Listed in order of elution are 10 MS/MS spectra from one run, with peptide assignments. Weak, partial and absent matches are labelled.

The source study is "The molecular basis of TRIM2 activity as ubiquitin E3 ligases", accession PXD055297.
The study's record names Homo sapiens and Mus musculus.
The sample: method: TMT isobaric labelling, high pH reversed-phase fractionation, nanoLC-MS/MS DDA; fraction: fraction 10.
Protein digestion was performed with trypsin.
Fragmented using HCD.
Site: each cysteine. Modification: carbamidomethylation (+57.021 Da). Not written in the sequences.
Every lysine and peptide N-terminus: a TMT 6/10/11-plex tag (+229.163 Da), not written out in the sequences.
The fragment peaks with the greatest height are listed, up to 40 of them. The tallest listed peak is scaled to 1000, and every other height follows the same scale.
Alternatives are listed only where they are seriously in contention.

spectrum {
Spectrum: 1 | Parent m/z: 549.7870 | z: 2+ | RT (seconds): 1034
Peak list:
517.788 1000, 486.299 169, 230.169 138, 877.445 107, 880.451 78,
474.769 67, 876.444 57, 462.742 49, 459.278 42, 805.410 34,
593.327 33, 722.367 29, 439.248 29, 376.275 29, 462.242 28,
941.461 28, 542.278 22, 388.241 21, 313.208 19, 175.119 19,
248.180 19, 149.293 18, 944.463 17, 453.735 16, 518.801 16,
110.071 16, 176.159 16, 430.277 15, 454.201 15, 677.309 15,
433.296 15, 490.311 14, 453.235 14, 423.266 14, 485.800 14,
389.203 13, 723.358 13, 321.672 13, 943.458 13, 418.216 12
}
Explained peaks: no ion series assigned
Peptide matches: unassigned
Observed mass: 1097.559 Da

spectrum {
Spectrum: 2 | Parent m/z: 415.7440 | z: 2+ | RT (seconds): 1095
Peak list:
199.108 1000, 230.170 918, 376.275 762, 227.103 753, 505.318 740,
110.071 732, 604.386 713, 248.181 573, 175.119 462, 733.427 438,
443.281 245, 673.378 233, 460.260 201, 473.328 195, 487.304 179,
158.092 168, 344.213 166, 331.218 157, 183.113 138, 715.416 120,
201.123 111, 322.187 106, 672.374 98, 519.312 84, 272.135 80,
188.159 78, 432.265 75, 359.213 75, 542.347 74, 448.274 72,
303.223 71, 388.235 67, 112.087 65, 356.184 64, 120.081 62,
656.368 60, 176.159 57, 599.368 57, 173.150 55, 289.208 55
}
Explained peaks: no ion series assigned
Peptide matches: no reliable match
Observed mass: 829.473 Da

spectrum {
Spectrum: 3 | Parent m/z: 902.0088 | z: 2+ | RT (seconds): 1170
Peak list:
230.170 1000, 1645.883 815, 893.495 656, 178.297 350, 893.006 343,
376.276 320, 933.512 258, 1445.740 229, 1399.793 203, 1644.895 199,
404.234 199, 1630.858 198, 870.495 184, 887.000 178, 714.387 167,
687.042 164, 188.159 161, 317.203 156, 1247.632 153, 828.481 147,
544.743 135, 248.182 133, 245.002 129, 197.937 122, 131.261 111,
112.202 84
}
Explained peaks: 376.276: y1 +K, 933.512: y7, 1399.793: y11, 317.203: b1 +S, 404.234: b2 +S, 714.387: b5 +PVN, 870.495: b6 +R, 893.006: prec-H2O++, 893.495: prec-NH3++, 230.170: cleaved tag
Peptide matches:
1. SSPVNRPSSATNK | 0.75
2. something else | 0.25
Observed mass: 1802.003 Da

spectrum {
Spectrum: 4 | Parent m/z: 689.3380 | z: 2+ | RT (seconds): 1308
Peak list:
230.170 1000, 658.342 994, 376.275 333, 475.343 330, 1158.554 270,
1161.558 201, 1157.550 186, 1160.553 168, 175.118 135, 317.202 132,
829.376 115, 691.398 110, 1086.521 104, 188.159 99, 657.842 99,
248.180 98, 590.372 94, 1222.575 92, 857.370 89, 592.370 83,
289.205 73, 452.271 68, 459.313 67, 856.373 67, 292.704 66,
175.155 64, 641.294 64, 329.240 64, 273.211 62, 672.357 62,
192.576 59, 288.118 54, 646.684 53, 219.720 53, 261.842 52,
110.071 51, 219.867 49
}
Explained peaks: no ion series assigned
Peptide matches: none found
Observed mass: 1376.661 Da

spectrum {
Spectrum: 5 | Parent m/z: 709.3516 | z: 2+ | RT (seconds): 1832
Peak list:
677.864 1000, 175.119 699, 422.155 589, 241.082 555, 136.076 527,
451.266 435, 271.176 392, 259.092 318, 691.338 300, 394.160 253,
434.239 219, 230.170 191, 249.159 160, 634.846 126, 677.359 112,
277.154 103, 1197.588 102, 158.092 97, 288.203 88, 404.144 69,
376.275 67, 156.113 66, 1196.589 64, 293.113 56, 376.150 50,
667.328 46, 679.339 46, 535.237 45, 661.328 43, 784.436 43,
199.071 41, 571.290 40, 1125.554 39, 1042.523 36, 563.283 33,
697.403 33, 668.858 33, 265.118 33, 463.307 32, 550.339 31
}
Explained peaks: no ion series assigned
Peptide matches: unassigned
Observed mass: 1416.689 Da

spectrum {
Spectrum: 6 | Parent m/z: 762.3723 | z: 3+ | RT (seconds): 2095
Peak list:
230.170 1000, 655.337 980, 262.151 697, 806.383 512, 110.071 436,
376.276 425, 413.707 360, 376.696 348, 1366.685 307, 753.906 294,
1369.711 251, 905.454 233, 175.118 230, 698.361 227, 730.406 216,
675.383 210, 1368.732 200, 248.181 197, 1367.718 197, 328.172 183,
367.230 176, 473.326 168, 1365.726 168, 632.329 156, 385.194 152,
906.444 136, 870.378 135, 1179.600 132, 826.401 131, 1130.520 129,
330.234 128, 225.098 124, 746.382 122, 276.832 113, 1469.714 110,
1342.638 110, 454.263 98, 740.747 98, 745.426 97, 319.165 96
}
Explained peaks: no ion series assigned
Peptide matches: unassigned
Observed mass: 2284.095 Da

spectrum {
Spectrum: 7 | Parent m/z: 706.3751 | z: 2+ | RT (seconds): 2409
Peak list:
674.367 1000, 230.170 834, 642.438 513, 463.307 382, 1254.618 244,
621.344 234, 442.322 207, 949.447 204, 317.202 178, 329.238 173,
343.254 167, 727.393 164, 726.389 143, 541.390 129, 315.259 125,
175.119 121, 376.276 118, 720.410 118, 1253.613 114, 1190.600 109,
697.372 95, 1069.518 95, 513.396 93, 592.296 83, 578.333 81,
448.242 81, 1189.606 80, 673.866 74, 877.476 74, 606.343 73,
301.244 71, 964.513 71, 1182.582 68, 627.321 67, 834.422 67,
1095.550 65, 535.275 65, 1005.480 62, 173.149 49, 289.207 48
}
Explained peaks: 376.276: y1 +K, 463.307: y2 +S, 578.333: y3 +D, 877.476: y6 +GLE, 964.513: y7 +S, 1095.550: y8 +M, 317.202: b1 +S, 448.242: b2 +M, 535.275: b3 +S, 592.296: b4 +G, 834.422: b6 +LE, 949.447: b7 +D, 289.207: a1, 697.372: prec-H2O++, 230.170: cleaved tag
Peptide matches:
1. SMSGLEDSK | 0.90
Formula: C53[13C]8H104N12[15N]2O21S
Precursor error: -5.2 ppm
Observed mass: 1410.736 Da
Order not fixed by the main ion series: L5-E6

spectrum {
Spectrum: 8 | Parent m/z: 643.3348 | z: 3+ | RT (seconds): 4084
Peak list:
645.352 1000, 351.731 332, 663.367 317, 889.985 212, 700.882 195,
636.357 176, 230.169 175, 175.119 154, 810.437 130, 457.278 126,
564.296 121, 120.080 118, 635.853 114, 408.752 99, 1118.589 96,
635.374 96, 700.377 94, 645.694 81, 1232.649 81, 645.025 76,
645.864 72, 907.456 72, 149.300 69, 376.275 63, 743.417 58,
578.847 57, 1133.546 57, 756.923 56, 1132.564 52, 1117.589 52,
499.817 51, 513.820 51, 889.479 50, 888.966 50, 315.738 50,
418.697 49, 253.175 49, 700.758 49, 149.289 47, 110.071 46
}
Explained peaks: no ion series assigned
Peptide matches: unknown
Observed mass: 1926.983 Da

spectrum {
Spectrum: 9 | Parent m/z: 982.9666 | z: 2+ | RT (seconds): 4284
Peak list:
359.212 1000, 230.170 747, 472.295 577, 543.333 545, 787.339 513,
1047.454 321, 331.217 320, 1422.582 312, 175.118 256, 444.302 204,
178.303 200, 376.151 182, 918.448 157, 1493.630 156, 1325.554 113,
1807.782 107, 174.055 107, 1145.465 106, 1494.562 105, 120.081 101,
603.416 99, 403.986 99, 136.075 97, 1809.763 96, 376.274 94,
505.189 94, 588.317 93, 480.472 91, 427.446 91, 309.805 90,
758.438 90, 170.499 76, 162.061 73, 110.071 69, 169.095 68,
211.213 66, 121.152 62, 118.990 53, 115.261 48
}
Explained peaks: no ion series assigned
Peptide matches: unknown
Observed mass: 1963.919 Da

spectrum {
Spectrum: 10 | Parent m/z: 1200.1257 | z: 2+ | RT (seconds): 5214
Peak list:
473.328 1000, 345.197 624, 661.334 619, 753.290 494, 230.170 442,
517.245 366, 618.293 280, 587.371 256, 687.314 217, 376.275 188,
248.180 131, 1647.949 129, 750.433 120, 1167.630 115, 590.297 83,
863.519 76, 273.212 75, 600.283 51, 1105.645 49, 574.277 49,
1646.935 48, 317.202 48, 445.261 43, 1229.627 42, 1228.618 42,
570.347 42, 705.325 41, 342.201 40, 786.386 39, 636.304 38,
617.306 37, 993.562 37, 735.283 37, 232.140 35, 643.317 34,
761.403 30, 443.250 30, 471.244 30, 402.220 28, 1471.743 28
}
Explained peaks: no ion series assigned
Peptide matches: no confident match
Observed mass: 2398.237 Da